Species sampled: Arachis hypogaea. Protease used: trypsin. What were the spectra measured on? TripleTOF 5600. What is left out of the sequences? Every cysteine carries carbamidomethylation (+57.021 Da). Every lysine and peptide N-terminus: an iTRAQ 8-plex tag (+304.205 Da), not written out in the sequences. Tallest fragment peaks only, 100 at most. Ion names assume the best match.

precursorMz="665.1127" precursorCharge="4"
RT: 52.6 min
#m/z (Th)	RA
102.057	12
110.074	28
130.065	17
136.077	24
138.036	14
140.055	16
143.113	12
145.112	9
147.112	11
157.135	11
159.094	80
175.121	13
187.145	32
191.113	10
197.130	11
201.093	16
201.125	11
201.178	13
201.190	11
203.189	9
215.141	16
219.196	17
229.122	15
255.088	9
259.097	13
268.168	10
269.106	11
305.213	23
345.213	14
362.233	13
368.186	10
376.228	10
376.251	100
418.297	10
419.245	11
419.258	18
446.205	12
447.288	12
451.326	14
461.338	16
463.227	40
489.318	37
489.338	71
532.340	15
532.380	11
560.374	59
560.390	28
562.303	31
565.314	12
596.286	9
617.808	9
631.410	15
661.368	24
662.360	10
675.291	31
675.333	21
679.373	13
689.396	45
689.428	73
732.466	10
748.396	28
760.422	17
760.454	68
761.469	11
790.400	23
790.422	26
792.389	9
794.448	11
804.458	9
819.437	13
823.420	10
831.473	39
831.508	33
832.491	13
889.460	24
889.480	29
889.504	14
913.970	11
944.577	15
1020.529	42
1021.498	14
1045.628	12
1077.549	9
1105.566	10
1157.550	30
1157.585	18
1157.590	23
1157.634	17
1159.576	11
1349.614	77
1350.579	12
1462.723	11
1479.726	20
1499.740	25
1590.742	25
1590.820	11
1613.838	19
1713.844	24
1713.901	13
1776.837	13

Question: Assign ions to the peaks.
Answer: y1 +R 175.12 | y5 463.23 | y6 +V 562.30 | y7 +V 661.37 | y8 +E 790.40 | y9 +V 889.48 | y10 +M 1020.53 | y11 +H 1157.59 | y14 +ENV 1499.74 | y16 +TI 1713.84 | y17++ +L 913.97 | b1 +A 376.25 | b2 +L 489.34 | b3 +A 560.37 | b4 +E 689.43 | b5 +A 760.45 | b6 +A 831.51 | b7 +L 944.58 | b8 +T 1045.63 | y5-NH3 446.21 | a2 461.34 | a3 532.38 | immonium E 102.06 | immonium H 110.07 | tag ion 305.21

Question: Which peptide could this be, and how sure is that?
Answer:
1. ALAEAALTIENVHMVEVVGSGSR (99%)